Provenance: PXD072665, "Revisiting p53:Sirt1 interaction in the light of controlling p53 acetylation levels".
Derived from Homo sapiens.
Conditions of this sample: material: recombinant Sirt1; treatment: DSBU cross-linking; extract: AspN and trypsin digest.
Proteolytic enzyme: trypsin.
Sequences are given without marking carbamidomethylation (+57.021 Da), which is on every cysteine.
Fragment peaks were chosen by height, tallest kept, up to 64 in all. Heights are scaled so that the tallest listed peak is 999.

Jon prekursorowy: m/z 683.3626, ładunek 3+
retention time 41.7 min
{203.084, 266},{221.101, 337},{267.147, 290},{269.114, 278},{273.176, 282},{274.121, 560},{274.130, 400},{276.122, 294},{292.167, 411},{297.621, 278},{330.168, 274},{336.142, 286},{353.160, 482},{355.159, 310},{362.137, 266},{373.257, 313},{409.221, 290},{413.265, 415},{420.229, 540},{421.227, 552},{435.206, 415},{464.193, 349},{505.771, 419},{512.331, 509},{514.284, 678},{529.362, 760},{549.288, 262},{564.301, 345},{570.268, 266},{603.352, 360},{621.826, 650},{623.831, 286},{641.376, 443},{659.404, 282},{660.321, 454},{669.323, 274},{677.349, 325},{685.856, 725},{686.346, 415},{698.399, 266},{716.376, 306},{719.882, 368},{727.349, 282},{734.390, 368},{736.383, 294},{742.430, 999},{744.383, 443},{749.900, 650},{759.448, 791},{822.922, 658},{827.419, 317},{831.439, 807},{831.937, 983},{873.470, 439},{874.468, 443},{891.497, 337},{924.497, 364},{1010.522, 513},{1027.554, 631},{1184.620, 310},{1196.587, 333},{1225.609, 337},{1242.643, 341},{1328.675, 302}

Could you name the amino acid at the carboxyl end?
That is arginine (R).

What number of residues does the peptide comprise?
Residue count: 17.

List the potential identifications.
AMAIYKQSQHMTEVVRR, 99%

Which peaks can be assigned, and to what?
{"203.08": "b2", "274.12": "b3", "292.17": "int. YK", "330.17": "int. TEV", "353.16": "int. SQH", "413.27": "y3-NH3", "420.23": "int. YKQ", "505.77": "y8-NH3^2+", "512.33": "y4-NH3", "514.28": "y8^2+", "529.36": "y4", "621.83": "y10^2+", "641.38": "y5-NH3", "677.35": "precursor-H2O^3+", "685.86": "y11^2+", "742.43": "y6-NH3", "749.90": "y12^2+", "759.45": "y6", "822.92": "y13-NH3^2+", "831.44": "y13^2+", "831.94": "y13^2+ isotope", "873.47": "y7-NH3", "874.47": "y7-NH3 isotope", "1010.52": "y8-NH3", "1027.55": "y8", "1225.61": "y10-NH3", "1242.64": "y10"}

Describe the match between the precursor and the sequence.
Against the calculated m/z of 683.3558, the error is +10.0 ppm.

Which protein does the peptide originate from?
Cellular tumor antigen p53 (TP53, P04637), residues 159 to 175.

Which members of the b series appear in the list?
b2 and b3.

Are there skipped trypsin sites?
After K6 and R16; 2 in total.